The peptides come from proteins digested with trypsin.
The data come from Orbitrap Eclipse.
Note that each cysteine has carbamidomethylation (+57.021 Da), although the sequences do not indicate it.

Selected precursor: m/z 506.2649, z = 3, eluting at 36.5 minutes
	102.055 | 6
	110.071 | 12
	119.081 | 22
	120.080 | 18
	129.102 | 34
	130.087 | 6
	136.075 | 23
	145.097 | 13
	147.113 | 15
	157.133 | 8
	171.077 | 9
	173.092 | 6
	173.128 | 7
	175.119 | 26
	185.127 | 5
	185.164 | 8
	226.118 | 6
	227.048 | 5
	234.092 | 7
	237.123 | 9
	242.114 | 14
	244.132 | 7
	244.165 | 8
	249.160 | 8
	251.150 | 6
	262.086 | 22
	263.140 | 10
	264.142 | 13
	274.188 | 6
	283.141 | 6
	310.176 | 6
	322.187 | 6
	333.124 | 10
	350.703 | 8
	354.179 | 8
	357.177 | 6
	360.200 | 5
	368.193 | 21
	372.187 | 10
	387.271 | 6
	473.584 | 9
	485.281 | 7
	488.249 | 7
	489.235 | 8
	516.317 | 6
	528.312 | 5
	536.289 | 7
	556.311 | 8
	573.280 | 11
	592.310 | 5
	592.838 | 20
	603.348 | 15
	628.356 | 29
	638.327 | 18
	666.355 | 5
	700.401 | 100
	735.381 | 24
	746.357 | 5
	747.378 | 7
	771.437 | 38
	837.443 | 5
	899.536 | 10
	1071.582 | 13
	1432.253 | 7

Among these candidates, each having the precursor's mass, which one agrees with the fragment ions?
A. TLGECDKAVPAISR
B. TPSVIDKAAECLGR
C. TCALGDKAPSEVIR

C fits best. Matched ions (b and y): 1 for A, 1 for B and 15 for C.

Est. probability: 0.99
Fragment assignments: 700.401 -> y(6), 771.437 -> y(7), 628.356 -> y(12)++, 175.119 -> y(1), 262.086 -> b(2), 592.838 -> y(11)++, 603.348 -> y(5), 1071.582 -> y(10), 333.124 -> b(3), 899.536 -> y(8), 372.187 -> internal GDKA, 350.703 -> y(6)++, 157.133 -> internal AL-CO, 536.289 -> y(10)++, 244.132 -> internal DK, 234.092 -> a(2), 516.317 -> y(4), 102.055 -> imm(E), 357.177 -> internal ALGD, 387.271 -> y(3), 746.357 -> b(7), 185.127 -> internal AL